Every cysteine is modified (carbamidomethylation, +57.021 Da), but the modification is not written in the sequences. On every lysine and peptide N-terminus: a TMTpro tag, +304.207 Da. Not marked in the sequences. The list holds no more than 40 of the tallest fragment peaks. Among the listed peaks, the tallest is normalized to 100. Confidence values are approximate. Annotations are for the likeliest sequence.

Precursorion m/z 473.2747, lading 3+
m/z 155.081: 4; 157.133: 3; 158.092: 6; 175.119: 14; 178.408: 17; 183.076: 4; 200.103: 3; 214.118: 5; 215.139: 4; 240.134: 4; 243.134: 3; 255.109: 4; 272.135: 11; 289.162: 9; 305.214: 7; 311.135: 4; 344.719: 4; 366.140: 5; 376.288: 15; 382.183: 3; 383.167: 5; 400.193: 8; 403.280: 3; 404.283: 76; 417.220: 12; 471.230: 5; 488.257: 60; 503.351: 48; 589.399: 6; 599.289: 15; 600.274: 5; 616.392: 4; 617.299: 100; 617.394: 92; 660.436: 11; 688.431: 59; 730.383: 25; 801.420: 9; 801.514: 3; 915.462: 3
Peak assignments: 175.119 y1 +R, 289.162 y2 +N, 417.220 y3 +Q, 488.257 y4 +A, 617.299 y5 +E, 730.383 y6 +L, 801.420 y7 +A, 915.462 y8 +N, 404.283 b1 +V, 503.351 b2 +V, 617.394 b3 +N, 688.431 b4 +A, 801.514 b5 +L, 158.092 y1-17, 272.135 y2-17, 400.193 y3-17, 471.230 y4-17, 599.289 y5-18, 600.274 y5-17, 376.288 a1, 589.399 a3, 660.436 a4, 200.103 internal AQ, 214.118 internal VN, 215.139 internal LE-28, 243.134 internal LE, 305.214 cleaved tag
Top hit: VVNALEAQNR
Confidence in the match: 99%
Mods: only the fixed ones
Formula: C54[13C]7H105N17[15N]2O19
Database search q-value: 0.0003
Protein match: Mitofusin-1 (MFN1, Q8IWA4)
Location: 270-279

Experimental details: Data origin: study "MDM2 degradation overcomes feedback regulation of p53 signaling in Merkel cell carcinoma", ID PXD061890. Sample: Homo sapiens. Digested with trypsin. MS instrument: Orbitrap Fusion Lumos | fragmentation: HCD.